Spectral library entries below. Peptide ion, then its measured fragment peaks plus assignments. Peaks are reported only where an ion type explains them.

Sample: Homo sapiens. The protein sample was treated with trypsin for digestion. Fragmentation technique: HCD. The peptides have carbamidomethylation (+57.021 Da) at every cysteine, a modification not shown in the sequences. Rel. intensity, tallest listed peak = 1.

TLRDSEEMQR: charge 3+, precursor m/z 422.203
101.071 <0.14> immonium Q
102.055 <0.54> immonium E
104.053 <0.23> immonium M
112.087 <0.08> immonium R-NH3
158.092 <0.10> y1-NH3
175.119 <0.77> y1
187.144 <0.83> a2
215.139 <0.10> b2
260.106 <0.07> int. MQ
272.135 <0.07> int. RD
278.149 <0.06> b5-H2O^2
286.150 <0.34> y2-NH3
303.177 <0.51> y2
385.218 <0.07> int. LRD
417.192 <0.07> y3-NH3
434.218 <1.00> y3
472.251 <0.07> int. LRDS
486.266 <0.16> b4
488.208 <0.13> int. RDSE
516.729 <0.29> y8-H2O^2
517.223 <0.17> y8-NH3^2
525.734 <0.56> y8^2
555.287 <0.16> b5-H2O
563.260 <0.80> y4
582.277 <0.38> y9^2
684.331 <0.11> b6-H2O
692.301 <0.10> y5
702.340 <0.55> b6
803.387 <0.08> a7
831.382 <0.28> b7
876.351 <0.06> y7-H2O
Estimated confidence: 99%

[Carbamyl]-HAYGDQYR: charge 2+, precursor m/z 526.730
181.071 <0.36> b1
224.113 <0.03> a2
252.108 <0.22> b2
301.113 <0.01> int. GDQ
321.155 <0.04> y2-NH3
338.181 <0.06> y2
448.229 <0.03> y3-H2O
449.216 <0.04> y3-NH3
466.239 <0.39> y3
517.724 <0.02> p-H2O^2
518.216 <0.31> p-NH3^2
581.268 <0.09> y4
587.220 <0.01> b5
621.261 <0.04> y5-NH3
638.287 <0.96> y5
784.331 <0.03> y6-NH3
801.350 <0.95> y6
855.365 <0.02> y7-NH3
872.386 <1.00> y7
Estimated confidence: 99%

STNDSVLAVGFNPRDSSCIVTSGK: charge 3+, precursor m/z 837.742
120.081 <0.05> immonium F
129.103 <0.07> y1-H2O
147.112 <0.11> y1
171.076 <0.06> b2-H2O
189.087 <0.06> b2
204.134 <0.08> y2
230.075 <0.06> int. ND
291.167 <0.06> y3
392.214 <0.10> y4
400.148 <0.07> b4-H2O
418.159 <0.07> b4
487.177 <0.05> b5-H2O
784.379 <0.09> y14^2
812.893 <0.74> y15^2
862.427 <0.48> y16^2
897.944 <0.45> y17^2
945.480 <0.08> y18-H2O^2
954.490 <0.72> y18^2
954.988 <1.00> y18^2+i
1004.013 <0.12> y19^2
Estimated confidence: 99%

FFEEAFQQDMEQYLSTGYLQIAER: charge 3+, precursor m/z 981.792
120.081 <0.31> immonium F
136.076 <0.53> immonium Y
175.119 <0.20> y1
240.098 <0.05> int. EQ-H2O
242.149 <0.04> int. LQ
244.093 <0.03> int. QD
258.108 <0.05> int. EQ
261.090 <0.04> int. ME
267.149 <0.22> a2
276.134 <0.04> int. FQ
277.117 <0.06> int. FE
295.143 <0.18> b2
304.162 <0.18> y2
330.129 <0.05> int. EEA
375.197 <0.27> y3
376.116 <0.04> int. DME
406.158 <0.06> int. FEE
421.170 <0.03> int. EQY
424.187 <0.05> b3
477.199 <0.05> int. FEEA
488.283 <0.25> y4
535.217 <0.04> b4-H2O
553.229 <0.13> b4
616.344 <0.28> y5
624.268 <0.17> b5
729.421 <0.36> y6
771.338 <0.17> b6
892.488 <0.24> y7
899.388 <0.12> b7
949.508 <0.70> y8
1027.465 <0.06> b8
1050.564 <0.41> y9
1137.589 <1.00> y10
1142.471 <0.16> b9
1250.678 <0.39> y11
1273.526 <0.05> b10
1413.737 <0.10> y12
1530.636 <0.04> b12
1531.640 <0.05> b12+i
Estimated confidence: 99%

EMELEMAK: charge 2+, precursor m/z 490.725
102.055 <1.00> a1
104.053 <0.27> immonium M
129.102 <0.94> y1-H2O
130.086 <0.56> y1-NH3
147.112 <0.89> y1
200.140 <0.07> y2-H2O
201.123 <0.43> y2-NH3
218.149 <0.64> y2
233.095 <0.36> a2
243.079 <0.37> b2-H2O
261.089 <0.10> b2
349.189 <0.69> y3
372.120 <0.28> b3-H2O
460.221 <0.36> y4-H2O
478.231 <0.59> y4
485.204 <0.08> b4-H2O
591.314 <0.63> y5
702.347 <0.26> y6-H2O
720.351 <0.46> y6
Estimated confidence: 99%